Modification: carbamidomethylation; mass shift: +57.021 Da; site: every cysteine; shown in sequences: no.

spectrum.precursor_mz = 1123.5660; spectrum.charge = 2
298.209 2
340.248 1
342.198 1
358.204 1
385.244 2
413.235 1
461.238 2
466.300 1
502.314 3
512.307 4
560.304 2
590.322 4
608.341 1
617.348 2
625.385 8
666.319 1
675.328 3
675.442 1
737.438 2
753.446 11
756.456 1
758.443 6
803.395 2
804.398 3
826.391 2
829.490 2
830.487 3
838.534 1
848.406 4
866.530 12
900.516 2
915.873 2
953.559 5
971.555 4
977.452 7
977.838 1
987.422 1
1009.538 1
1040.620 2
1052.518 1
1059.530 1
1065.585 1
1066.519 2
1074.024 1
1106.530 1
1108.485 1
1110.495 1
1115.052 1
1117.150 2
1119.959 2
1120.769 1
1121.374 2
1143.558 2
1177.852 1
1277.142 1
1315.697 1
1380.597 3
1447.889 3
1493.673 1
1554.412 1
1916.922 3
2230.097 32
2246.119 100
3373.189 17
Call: ALLDVLQLSANMEEEGTGISR, 99%
Modifications: none; Formula: C94H160N26O35S; Calculated monoisotopic mass: 2245.1260 Da; Error: -3.8 ppm; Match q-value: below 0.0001; Precursor neutral mass: 2245.117 Da
Ion assignments:
298.21  b3
342.20  internal LLD
358.20  y3-NH3
385.24  a4
413.24  b4
512.31  b5
590.32  y6
625.39  b6
753.45  b7
838.53  a8
848.41  y8
866.53  b8
953.56  b9
977.45  y9
1108.49  y10
1115.05  p-NH3++
1380.60  y13
1493.67  y14
2246.12  p
Probably mixed in: AFLEVNEEGSEAAAASAVVAVGR [z=2] - b4 461.24, b5 560.30, y8 758.44, y10 900.52, y11 971.56, b20 1916.92

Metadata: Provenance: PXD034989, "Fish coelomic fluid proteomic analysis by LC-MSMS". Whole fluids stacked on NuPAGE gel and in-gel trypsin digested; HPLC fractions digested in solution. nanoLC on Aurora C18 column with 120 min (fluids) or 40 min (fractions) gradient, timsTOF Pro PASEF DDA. Digestion: trypsin. Instrument | timsTOF Pro.